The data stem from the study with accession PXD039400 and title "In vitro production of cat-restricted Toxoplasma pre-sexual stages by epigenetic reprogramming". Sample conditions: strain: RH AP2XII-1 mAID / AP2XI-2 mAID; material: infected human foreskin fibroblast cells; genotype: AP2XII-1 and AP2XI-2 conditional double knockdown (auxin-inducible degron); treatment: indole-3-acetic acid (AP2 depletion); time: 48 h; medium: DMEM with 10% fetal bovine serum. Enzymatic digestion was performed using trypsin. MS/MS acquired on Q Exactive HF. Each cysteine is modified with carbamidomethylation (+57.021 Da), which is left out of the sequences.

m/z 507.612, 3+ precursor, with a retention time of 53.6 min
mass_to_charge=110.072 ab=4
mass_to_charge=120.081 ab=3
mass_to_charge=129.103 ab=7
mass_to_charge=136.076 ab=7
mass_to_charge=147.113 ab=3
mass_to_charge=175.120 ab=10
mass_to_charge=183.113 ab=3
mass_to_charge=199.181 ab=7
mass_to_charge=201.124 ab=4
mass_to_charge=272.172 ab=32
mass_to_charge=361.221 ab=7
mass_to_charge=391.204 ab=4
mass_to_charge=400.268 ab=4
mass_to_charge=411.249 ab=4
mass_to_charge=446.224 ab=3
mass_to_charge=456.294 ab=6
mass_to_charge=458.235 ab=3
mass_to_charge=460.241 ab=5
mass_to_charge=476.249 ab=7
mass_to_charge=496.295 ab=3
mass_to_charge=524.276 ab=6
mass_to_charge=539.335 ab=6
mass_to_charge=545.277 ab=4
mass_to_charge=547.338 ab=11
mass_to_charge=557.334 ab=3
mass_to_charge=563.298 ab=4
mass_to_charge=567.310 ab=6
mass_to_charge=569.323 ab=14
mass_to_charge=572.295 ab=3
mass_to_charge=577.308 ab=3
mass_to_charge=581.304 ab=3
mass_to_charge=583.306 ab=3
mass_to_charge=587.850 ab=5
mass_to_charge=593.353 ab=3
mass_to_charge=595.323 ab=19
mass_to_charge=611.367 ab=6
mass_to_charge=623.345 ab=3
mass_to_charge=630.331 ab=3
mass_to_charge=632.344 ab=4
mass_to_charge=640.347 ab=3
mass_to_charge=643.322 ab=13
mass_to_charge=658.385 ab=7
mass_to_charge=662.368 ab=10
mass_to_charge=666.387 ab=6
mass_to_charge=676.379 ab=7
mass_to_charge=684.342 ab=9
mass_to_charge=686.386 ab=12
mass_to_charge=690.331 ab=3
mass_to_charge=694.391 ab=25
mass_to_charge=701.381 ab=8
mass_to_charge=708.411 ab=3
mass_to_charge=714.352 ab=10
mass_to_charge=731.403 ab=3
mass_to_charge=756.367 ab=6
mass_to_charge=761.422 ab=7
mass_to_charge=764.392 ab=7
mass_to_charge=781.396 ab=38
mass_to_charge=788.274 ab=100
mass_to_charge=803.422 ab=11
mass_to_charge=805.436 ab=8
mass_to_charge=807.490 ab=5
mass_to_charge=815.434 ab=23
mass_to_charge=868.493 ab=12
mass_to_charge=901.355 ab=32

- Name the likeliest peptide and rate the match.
  TLTHAAVLAGQADPR (very strong)

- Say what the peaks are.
  * 110.072 = immonium H
* 175.120 = y1
* 272.172 = y2
* 458.235 = y4
* 524.276 = b5
* 577.308 = b6-H2O
* 595.323 = b6
* 643.322 = y6
* 676.379 = b7-H2O
* 694.391 = b7
* 701.381 = y14-H2O++
* 714.352 = y7

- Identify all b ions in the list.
  b5, b6 and b7.